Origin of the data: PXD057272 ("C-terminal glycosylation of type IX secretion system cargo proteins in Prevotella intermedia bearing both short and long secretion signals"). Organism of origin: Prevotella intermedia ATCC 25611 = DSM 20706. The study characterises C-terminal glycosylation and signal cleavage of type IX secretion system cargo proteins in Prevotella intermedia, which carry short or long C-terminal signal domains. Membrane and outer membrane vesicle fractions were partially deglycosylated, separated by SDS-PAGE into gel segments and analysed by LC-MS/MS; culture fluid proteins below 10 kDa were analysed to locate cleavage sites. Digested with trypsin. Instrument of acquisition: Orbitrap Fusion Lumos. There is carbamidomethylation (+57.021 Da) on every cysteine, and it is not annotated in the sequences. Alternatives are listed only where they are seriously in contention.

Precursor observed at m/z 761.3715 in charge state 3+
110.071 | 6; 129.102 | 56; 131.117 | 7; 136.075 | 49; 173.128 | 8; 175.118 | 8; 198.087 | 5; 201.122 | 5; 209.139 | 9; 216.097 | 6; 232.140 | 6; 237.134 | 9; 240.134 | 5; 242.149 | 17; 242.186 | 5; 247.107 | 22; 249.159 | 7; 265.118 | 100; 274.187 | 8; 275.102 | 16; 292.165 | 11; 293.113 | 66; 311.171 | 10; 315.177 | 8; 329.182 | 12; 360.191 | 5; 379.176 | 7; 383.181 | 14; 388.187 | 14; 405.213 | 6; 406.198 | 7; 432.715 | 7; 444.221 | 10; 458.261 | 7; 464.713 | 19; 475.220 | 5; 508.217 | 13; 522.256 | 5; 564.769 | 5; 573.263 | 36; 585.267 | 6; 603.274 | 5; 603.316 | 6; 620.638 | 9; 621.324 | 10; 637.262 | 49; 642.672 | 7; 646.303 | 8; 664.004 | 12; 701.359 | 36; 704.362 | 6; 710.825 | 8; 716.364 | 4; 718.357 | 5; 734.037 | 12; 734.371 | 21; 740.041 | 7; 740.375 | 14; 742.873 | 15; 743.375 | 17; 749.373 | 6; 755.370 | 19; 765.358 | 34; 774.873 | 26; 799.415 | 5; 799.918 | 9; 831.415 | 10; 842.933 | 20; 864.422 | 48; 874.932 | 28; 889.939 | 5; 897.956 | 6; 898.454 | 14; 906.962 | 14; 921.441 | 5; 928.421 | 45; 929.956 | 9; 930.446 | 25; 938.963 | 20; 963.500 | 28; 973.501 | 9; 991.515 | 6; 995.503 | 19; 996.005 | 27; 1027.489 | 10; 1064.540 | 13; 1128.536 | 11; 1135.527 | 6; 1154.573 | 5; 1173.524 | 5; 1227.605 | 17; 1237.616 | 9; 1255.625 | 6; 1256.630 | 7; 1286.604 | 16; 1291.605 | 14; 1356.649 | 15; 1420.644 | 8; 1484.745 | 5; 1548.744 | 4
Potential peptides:
1) EYLQSIKEYTVYKEEM(ox)GR - confident
PTMs: oxidation on M16
Molecular formula: C101H156N24O34S
Bond coverage: 17 of 17
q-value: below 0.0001
Order taken from the database: none
Interpreted peaks:
m/z 175.118: y1
m/z 232.140: y2
m/z 379.176: y3
m/z 508.217: y4
m/z 637.262: y5
m/z 765.358: y6
m/z 383.181: y6²⁺
m/z 928.421: y7
m/z 464.713: y7²⁺
m/z 1027.489: y8
m/z 1128.536: y9
m/z 564.769: y9²⁺
m/z 1291.605: y10
m/z 646.303: y10²⁺
m/z 1420.644: y11
m/z 710.825: y11²⁺
m/z 1548.744: y12
m/z 774.873: y12²⁺
m/z 831.415: y13²⁺
m/z 874.932: y14²⁺
m/z 938.963: y15²⁺
m/z 995.503: y16²⁺
m/z 664.004: y16³⁺
m/z 718.357: y17³⁺
m/z 293.113: b2
m/z 406.198: b3
m/z 734.371: b6
m/z 991.515: b8
m/z 1154.573: b9
m/z 1255.625: b10
m/z 315.177: y3-CH4SO
m/z 444.221: y4-CH4SO
m/z 573.263: y5-CH4SO
m/z 701.359: y6-CH4SO
m/z 864.422: y7-CH4SO
m/z 432.715: y7-CH4SO²⁺
m/z 1064.540: y9-CH4SO
m/z 1227.605: y10-CH4SO
m/z 1356.649: y11-CH4SO
m/z 1484.745: y12-CH4SO
m/z 742.873: y12-CH4SO²⁺
m/z 799.415: y13-CH4SO²⁺
m/z 842.933: y14-CH4SO²⁺
m/z 906.962: y15-CH4SO²⁺
m/z 929.956: y15-H2O²⁺
m/z 930.446: y15-NH3²⁺
m/z 963.500: y16-CH4SO²⁺
m/z 275.102: b2-H2O
m/z 388.187: b3-H2O
m/z 603.274: b5-H2O
m/z 716.364: b6-H2O
m/z 973.501: b8-H2O
m/z 1237.616: b10-H2O
m/z 265.118: a2
m/z 740.041: prec-CH4SO³⁺
m/z 755.370: prec-H2O³⁺
m/z 173.128: int(SI-CO)
m/z 198.087: int(QS-H2O)
m/z 201.122: int(SI)
m/z 216.097: int(QS)
m/z 242.149: int(LQ)
m/z 242.186: int(IK)
m/z 292.165: int(YK)
m/z 311.171: int(LQS-H2O)
m/z 329.182: int(LQS)
m/z 405.213: int(YLQ)
m/z 458.261: int(SIKE)
m/z 522.256: int(KEYT)
m/z 136.075: imm(Y)
m/z 740.375: prec-CH4SO³⁺ M+1
m/z 743.375: y12-CH4SO²⁺ M+1
m/z 996.005: y16²⁺ M+1
m/z 1256.630: b10 M+1